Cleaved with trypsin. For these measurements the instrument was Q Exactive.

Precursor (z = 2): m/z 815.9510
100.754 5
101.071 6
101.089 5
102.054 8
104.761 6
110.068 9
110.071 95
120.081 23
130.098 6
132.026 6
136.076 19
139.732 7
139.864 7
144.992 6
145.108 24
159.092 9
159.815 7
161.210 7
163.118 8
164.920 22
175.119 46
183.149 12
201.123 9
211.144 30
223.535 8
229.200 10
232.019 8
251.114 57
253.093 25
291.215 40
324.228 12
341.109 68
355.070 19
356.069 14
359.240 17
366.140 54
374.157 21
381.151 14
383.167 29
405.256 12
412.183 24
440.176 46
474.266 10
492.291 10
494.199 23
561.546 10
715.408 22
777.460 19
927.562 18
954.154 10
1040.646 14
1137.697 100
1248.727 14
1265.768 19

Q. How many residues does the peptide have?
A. 14 residues.

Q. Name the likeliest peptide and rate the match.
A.
#1 (ac)-AHDQPLLVVQEALR - 99%

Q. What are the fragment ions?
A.
| m/z | ion |
|---|---|
| 1137.697 | y10 |
| 110.071 | imm. H |
| 251.114 | b2 |
| 366.140 | b3 |
| 175.119 | y1 |
| 211.144 | int(PL) |
| 253.093 | int(HD) |
| 494.199 | b4 |
| 715.408 | y6 |
| 1265.768 | y11 |
| 927.562 | y8 |
| 359.240 | y3 |
| 1248.727 | y11-NH3 |
| 1040.646 | y9 |
| 381.151 | int(HDQ) |
| 183.149 | int(PL-CO) |
| 324.228 | int(PLL) |
| 102.054 | imm. E |
| 101.071 | imm. Q |

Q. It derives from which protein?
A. AFG2-interacting ribosome maturation factor (Airim, Q499E6), residues 2 to 15.

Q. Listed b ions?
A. b2, b3 and b4.